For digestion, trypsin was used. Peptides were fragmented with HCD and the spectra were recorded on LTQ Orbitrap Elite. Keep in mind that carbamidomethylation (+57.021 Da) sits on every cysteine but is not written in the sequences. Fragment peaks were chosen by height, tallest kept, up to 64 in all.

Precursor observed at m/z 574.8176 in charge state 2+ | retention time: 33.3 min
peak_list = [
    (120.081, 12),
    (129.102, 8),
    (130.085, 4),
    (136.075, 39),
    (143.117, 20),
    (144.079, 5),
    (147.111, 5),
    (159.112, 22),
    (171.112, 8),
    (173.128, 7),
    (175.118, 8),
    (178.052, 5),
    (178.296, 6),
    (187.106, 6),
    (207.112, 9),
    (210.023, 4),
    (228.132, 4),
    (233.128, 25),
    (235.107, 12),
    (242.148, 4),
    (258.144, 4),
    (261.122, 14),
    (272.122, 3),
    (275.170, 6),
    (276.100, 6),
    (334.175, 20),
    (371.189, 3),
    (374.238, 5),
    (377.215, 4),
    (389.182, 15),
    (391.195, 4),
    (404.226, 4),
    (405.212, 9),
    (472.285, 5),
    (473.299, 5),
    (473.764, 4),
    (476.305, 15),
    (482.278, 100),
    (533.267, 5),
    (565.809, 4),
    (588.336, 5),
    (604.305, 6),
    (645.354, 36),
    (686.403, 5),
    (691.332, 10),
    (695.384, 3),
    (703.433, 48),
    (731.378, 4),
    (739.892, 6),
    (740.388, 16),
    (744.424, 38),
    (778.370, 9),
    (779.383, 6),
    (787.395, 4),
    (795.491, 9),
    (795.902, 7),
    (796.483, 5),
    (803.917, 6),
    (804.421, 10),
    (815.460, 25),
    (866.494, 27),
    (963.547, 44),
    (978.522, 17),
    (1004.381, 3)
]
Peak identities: 136.08 is imm(Y), 744.42 is y7, 645.35 is y6, 815.46 is y8, 334.18 is b3, 143.12 is a2, 978.52 is y9, 405.21 is b4, 129.10 is y1-H2O, 171.11 is b2, 275.17 is y2, 147.11 is y1, 588.34 is y5, 374.24 is y3, 228.13 is int AVG, 258.14 is y2-NH3, 565.81 is p-H2O++, 377.22 is a4, 391.20 is int YAVG, 130.09 is y1-NH3, 272.12 is int VGD, 371.19 is int VGDV
Sequence: GIYAVGDVVQK
Est. probability: 99%
Other possibilities: n/a
Modified residues: none
Theoretical neutral mass: 1147.6237 Da
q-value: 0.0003
Measured neutral mass: 1147.621 Da
Order not fixed by the main ion series: G1-I2, D7-V8